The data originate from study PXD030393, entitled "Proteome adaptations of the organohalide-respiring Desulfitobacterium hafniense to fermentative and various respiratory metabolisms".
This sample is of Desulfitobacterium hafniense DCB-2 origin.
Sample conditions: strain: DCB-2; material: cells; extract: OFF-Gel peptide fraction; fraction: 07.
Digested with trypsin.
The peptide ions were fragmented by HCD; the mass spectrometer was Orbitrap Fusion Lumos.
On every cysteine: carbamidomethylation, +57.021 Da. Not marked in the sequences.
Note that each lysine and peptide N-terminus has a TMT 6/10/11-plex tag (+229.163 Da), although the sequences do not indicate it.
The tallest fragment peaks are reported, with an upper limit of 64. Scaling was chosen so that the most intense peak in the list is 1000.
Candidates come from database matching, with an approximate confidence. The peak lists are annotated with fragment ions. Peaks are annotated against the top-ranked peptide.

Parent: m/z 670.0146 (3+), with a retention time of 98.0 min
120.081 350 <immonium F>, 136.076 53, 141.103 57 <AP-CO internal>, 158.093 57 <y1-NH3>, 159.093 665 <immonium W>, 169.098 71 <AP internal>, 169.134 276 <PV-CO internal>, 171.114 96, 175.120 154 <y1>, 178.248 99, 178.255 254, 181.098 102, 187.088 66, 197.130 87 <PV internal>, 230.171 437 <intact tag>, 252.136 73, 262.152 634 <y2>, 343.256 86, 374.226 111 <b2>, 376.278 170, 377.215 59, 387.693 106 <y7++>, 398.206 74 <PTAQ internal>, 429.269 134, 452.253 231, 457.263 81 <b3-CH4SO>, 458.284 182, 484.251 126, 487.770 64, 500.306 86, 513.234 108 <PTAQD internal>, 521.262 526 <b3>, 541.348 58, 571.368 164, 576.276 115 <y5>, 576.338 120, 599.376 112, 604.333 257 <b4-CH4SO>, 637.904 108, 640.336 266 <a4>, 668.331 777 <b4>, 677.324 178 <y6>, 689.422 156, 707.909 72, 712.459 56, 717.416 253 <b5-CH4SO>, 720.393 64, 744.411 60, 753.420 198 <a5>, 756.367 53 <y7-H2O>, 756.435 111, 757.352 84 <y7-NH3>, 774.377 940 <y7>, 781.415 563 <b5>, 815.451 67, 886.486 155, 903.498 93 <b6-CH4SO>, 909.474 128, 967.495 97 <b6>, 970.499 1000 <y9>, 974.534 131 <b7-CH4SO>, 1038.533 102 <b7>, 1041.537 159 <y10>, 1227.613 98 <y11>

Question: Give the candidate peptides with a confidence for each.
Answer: GSM[Oxidation]FIWAPVPTAQDSR
Posterior probability: 99%

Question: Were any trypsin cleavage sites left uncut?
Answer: No.